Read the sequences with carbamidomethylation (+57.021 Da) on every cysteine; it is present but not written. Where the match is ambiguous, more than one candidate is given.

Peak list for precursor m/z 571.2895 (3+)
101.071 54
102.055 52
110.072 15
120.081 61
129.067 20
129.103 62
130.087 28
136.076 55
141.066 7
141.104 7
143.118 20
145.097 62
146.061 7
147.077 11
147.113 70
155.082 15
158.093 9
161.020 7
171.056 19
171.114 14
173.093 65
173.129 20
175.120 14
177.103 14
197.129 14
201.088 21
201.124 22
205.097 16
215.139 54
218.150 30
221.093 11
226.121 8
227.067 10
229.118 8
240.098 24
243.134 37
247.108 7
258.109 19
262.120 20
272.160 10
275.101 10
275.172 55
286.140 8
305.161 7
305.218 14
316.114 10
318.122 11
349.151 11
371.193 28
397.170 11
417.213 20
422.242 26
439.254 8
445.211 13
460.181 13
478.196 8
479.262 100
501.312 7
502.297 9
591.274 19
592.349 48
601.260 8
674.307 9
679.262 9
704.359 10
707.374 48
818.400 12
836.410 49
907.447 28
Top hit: IEQYGLTAEDLGFGAK (0.99)
Monoisotopic mass: 1710.8465 Da; Precursor error: +0.1 ppm; Bond coverage: 13 of 15; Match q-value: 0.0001; From protein: H-NS histone family protein (H16_B0227, Q0K4P6); Protein's organism: Cupriavidus necator; Measured neutral mass: 1710.847 Da; Residues whose order the peaks leave open: I1-E2, Y4-G5
What each peak is: [(101.071, "Q immonium"), (102.055, "E immonium"), (120.081, "F immonium"), (129.067, "internal-GA"), (129.103, "y1-18"), (130.087, "y1-17"), (136.076, "Y immonium"), (143.118, "internal-GL-28"), (145.097, "internal-TA-28"), (147.113, "y1"), (155.082, "internal-TA-18"), (171.114, "internal-GL"), (173.093, "internal-TA"), (177.103, "internal-GF-28"), (201.088, "internal-AE"), (201.124, "y2-17"), (205.097, "internal-GF"), (215.139, "a2"), (218.150, "y2"), (221.093, "internal-YG"), (229.118, "internal-DL"), (240.098, "internal-EQ-18"), (243.134, "b2"), (258.109, "internal-EQ"), (262.120, "internal-GFG"), (272.160, "internal-GLT"), (275.172, "y3"), (286.140, "internal-DLG"), (316.114, "internal-AED"), (349.151, "internal-QYG"), (371.193, "b3"), (422.242, "y4"), (478.196, "internal-EQYG"), (479.262, "y5"), (591.274, "b5"), (592.349, "y6"), (704.359, "b6"), (707.374, "y7"), (818.400, "y8-18"), (836.410, "y8"), (907.447, "y9")]

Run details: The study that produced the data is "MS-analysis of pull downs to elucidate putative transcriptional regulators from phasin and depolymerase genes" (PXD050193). Biological source: Cupriavidus necator H16. The sample: strain: Re2058/pCB113 (derived from H16); material: promoter pull-down eluate from crude protein extract; medium: mineral salts medium with canola oil and urea; treatment: promoter DNA pull-down. For digestion, trypsin was used. Recorded on Q Exactive HF. Note that fragments of known charge are reported as if singly charged.